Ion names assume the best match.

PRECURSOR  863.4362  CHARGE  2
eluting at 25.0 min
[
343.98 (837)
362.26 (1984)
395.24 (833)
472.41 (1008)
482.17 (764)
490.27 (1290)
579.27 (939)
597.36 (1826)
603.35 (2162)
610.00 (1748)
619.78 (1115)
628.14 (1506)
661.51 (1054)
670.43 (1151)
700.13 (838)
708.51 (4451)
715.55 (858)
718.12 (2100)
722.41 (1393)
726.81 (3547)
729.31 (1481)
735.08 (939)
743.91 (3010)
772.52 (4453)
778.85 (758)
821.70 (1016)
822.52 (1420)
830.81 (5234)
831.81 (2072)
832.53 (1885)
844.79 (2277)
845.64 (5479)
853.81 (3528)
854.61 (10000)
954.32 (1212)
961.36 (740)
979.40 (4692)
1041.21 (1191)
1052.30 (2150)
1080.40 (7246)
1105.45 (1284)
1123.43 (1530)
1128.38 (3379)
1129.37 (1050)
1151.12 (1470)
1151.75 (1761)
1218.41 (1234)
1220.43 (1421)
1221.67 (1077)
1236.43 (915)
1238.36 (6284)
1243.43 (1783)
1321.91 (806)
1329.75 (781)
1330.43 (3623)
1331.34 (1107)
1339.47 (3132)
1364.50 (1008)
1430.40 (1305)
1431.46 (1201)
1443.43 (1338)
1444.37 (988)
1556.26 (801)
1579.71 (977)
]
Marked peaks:
ion	m/z
y3	362.26
y4	490.27
y5	603.35
y11(2+)	619.78
b7-H2O	628.14
y12(2+)	670.43
y6	718.12
y13(2+)	726.81
b8-H2O	729.31
y7	832.53
precursor-H2O(2+)	854.61
y8-H2O	961.36
y8	979.40
y9	1080.40
b11-H2O	1105.45
b11	1123.43
b12-H2O	1218.41
y11-H2O	1220.43
b12	1236.43
y11	1238.36
y12	1339.47
b13	1364.50
b15	1579.71
Best hit: GTDLTSATFNDIKTNK
Conf.: almost certain
PTMs: none
Chemical formula: C73H120N20O28
Theoretical neutral mass: 1724.8581 Da
Precursor mass error: -0.1 ppm
Share of listed intensity explained: 44%
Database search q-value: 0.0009
Source protein: Lipoprotein (lp_2350, F9UQQ2)
Protein's organism: Lactiplantibacillus plantarum
Measured neutral mass: 1724.858 Da

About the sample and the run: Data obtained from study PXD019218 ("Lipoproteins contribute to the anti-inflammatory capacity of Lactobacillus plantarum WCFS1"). The sample was prepared from Lactiplantibacillus plantarum WCFS1. Conditions of this sample: strain: WCFS1; material: culture supernatant proteins; medium: chemically defined medium; extract: TCA precipitation, SDS-PAGE gel slices; genotype: lgt deletion mutant; fraction: gel slice 5. Proteolysis: trypsin. Instrument: LTQ Orbitrap; fragmentation: CID. Fragment tolerance: 0.5 m/z.